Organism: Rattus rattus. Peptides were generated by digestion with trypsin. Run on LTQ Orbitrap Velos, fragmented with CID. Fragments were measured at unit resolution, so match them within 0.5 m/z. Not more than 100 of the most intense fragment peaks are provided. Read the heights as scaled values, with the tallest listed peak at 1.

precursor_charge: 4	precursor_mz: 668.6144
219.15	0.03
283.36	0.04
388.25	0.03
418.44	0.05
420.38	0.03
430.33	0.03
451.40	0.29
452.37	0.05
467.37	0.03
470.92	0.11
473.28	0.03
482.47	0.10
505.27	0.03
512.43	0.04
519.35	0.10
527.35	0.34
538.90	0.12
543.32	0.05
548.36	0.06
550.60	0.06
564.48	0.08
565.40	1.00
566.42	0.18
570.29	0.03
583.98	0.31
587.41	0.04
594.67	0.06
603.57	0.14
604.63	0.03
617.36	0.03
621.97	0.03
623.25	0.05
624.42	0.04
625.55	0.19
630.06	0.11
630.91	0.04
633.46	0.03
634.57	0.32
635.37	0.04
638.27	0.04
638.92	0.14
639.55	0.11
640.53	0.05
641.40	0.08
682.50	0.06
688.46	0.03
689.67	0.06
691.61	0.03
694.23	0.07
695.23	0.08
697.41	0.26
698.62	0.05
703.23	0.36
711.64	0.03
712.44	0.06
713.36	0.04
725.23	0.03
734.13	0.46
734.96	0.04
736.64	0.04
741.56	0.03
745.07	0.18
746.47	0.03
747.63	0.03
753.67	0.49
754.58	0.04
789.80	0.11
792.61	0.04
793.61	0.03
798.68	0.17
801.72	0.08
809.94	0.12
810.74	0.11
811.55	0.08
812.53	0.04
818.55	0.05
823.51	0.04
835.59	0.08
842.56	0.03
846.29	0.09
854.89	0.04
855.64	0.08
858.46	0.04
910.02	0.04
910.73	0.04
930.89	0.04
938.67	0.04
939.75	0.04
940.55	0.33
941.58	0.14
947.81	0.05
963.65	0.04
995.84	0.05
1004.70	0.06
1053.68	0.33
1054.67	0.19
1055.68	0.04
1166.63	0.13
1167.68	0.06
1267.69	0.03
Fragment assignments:
420.38,b1
451.40,y1
452.37,y1 iso1
470.92,b5^2
482.47,y6^2
519.35,b2
527.35,b6^2
538.90,y7^2
548.36,y2-NH3
565.40,y2
566.42,y2 iso1
583.98,b7^2
603.57,y8^2
630.06,y9-H2O^2
634.57,b8^2
638.92,y9^2
682.50,b3
703.23,y10^2
734.13,b10^2
753.67,y11^2
798.68,b11^2
809.94,y12^2
818.55,y5-NH3
835.59,y5
846.29,b12-H2O^2
940.55,b5
941.58,b5 iso1
963.65,y6
1053.68,b6
1054.67,b6 iso1
1166.63,b7
1167.68,b7 iso1
1267.69,b8
Possible identities:
  [iTRAQ8plex]-DVYEELLTQAEIQGNVNK[iTRAQ8plex] | near certain, 99%
PTMs: an iTRAQ 8-plex tag on the N-terminus and an iTRAQ 8-plex tag on K18 | Formula: C103[13C]14H191N29[15N]2O39 | Order not shown by the fragments: G14-V16